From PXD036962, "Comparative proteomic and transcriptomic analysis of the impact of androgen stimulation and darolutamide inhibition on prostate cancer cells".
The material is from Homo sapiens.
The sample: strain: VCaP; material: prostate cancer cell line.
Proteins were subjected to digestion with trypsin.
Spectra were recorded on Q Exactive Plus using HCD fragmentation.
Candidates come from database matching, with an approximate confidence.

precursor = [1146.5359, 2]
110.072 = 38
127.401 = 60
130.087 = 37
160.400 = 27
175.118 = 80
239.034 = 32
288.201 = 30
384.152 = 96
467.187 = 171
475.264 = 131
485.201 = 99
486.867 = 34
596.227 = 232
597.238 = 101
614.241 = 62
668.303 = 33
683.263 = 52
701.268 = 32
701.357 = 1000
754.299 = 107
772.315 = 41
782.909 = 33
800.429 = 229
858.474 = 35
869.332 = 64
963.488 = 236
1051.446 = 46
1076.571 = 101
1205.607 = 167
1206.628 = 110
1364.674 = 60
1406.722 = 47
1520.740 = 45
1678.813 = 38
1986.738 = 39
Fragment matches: 701.357: y6 | 963.488: y8 | 596.227: b6-18 | 800.429: y7 | 467.187: b5-18 | 1205.607: y10 | 475.264: y4 | 754.299: b8-18 | 1076.571: y9 | 485.201: b5 | 384.152: b4 | 175.118: y1 | 869.332: b9-18 | 614.241: b6 | 683.263: b7-18 | 1520.740: y13 | 772.315: b8 | 1678.813: y15 | 701.268: b7
Interpretation: (pyro)-QNSATESADSIEIYVPEAQTR
Match probability: 0.99
Mods: cyclisation to pyroglutamate on the N-terminus
Molecular formula: C96H150N26O39
Monoisotopic mass: 2291.0553 Da
Matched intensity: 80%
Bonds covered: 12 of 20
Source protein: Disks large-associated protein 4 (DLGAP4, Q9Y2H0)
Position in protein: 971-991
Organism: Homo sapiens